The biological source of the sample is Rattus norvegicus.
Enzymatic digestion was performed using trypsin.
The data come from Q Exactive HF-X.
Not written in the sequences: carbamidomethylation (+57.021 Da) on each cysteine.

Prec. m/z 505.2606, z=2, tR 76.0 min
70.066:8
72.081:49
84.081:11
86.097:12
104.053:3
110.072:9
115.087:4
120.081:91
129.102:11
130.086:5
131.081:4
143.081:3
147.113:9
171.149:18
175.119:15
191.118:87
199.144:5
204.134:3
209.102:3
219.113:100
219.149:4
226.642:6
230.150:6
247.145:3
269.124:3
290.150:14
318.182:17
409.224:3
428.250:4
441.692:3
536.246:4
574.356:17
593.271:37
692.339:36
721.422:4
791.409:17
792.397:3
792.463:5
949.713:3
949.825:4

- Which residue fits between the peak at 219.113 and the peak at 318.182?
  The residue mass of valine (V) is 99.068, which matches the gap of 99.069.

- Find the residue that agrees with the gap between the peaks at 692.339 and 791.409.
  Peak-to-peak difference 99.070; matches valine (V), residue mass 99.068.

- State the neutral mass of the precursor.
  1008.507 Da, which is the difference m/z − 1.00728 multiplied by 2.

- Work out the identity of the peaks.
  175.119: y1 +R | 536.246: y4 +TME | 593.271: y5 +G | 692.339: y6 +V | 791.409: y7 +V | 219.113: b2 +AF | 318.182: b3 +V | 191.118: a2 | 171.149: internal VV-CO | 199.144: internal VV | 219.149: internal FV-CO | 247.145: internal FV | 72.081: V immonium | 104.053: M immonium | 120.081: F immonium

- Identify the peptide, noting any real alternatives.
  * AFVVGTMER (0.99)

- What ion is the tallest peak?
  The peak at m/z 219.113 is b2: the first 2 residues (AF), charge 1+.

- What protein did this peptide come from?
  von Willebrand factor (Vwf, Q62935), residues 73 to 81; the same sequence is also encoded elsewhere (other genes: 1).